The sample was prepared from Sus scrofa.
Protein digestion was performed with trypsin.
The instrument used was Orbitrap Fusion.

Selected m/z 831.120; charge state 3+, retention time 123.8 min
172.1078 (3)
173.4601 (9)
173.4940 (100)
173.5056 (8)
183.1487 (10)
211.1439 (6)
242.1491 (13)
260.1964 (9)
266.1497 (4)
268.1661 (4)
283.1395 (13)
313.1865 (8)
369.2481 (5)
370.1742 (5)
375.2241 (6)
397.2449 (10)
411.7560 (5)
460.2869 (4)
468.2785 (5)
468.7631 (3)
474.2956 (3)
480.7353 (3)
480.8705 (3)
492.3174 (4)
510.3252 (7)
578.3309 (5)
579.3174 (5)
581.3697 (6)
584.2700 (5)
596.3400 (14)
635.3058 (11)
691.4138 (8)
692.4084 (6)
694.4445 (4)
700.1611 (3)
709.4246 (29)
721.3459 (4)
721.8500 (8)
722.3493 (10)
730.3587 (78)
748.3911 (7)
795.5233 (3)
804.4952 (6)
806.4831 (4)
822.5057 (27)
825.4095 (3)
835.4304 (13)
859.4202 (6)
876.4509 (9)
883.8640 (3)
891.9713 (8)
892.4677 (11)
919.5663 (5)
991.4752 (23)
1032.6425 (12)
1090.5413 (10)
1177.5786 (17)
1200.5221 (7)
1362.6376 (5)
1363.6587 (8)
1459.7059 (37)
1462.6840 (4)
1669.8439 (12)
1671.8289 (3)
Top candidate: IQAPSVILPLPGQSVDQLC(cm)VDLK
Probability correct: 0.99
Alternatives: none found
Molecular formula: C111H187N27O35S | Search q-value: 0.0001 | Measured neutral mass: 2490.338 Da | Residues whose order the peaks leave open: I1-Q2, P4-V6, P11-Q13, L22-K23
Peak identities: 183.1487: internal LP-CO | 211.1439: internal LP | 242.1491: b2 | 260.1964: y2 | 268.1661: internal LPG | 283.1395: internal PGQ | 313.1865: b3 | 370.1742: internal PGQS | 375.2241: y3 | 397.2449: internal PSVI | 474.2956: y4 | 510.3252: internal PSVIL | 578.3309: b6-H2O | 579.3174: b6-NH3 | 584.2700: internal PGQSVD | 596.3400: b6 | 635.3058: y5 | 691.4138: b7-H2O | 709.4246: b7 | 721.3459: y13-H2O²⁺ | 721.8500: y13-NH3²⁺ | 722.3493: y13-NH3²⁺ M+1 | 730.3587: y13²⁺ | 748.3911: y6 | 804.4952: b8-H2O | 822.5057: b8 | 835.4304: y15²⁺ | 859.4202: y7-NH3 | 876.4509: y7 | 891.9713: y16²⁺ | 892.4677: y16²⁺ M+1 | 919.5663: b9 | 991.4752: y8 | 1032.6425: b10 | 1090.5413: y9 | 1177.5786: y10 | 1459.7059: y13 | 1669.8439: y15